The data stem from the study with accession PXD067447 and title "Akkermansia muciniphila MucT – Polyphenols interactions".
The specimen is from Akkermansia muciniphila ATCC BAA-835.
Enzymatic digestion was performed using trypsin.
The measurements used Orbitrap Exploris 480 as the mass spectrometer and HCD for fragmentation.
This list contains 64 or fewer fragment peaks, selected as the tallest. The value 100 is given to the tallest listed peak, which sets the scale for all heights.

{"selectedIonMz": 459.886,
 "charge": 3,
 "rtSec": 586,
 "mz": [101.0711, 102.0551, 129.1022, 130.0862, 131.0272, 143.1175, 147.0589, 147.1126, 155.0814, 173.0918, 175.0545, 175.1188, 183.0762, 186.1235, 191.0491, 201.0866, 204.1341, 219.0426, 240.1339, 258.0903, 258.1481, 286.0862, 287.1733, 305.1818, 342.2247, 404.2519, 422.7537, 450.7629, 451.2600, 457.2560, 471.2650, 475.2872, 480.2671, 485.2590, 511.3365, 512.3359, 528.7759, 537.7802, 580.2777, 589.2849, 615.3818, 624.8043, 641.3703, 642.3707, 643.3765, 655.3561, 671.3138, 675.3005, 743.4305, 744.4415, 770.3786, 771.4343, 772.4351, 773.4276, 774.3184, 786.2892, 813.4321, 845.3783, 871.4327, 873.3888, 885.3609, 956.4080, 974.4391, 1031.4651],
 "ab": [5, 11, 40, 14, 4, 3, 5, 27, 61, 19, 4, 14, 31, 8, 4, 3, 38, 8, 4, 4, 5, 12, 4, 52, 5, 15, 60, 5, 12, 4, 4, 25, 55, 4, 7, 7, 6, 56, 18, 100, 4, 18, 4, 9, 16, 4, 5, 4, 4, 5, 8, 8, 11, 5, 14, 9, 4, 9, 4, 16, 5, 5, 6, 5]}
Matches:
1. EACDDGRGVAVTGK, near certain
Modifications: none
Chemical formula: C54H92N18O22S
Calculated mass: 1376.6354 Da
Cleavages seen: 10 of 13
From protein: succinate dehydrogenase (Amuc_0985, B2UQS9)
Location: 354-367
Species: Akkermansia muciniphila
Neutral mass: 1376.636 Da
Order not shown by the fragments: G6-V9
Labelled peaks: [(102.0551, "a1"), (129.1022, "y1-H2O"), (130.0862, "y1-NH3"), (147.0589, "internal AC-CO"), (147.1126, "y1"), (173.0918, "a2"), (175.0545, "internal AC"), (183.0762, "b2-H2O"), (186.1235, "y2-H2O"), (191.0491, "internal CD-CO"), (201.0866, "b2"), (204.1341, "y2"), (219.0426, "internal CD"), (286.0862, "b3-H2O"), (287.1733, "y3-H2O"), (305.1818, "y3"), (404.2519, "y4"), (422.7537, "y9^2"), (471.2650, "y10-H2O^2"), (475.2872, "y5"), (480.2671, "y10^2"), (528.7759, "y11-H2O^2"), (537.7802, "y11^2"), (580.2777, "y12-H2O^2"), (589.2849, "y12^2"), (624.8043, "y13^2"), (786.2892, "b8-H2O")]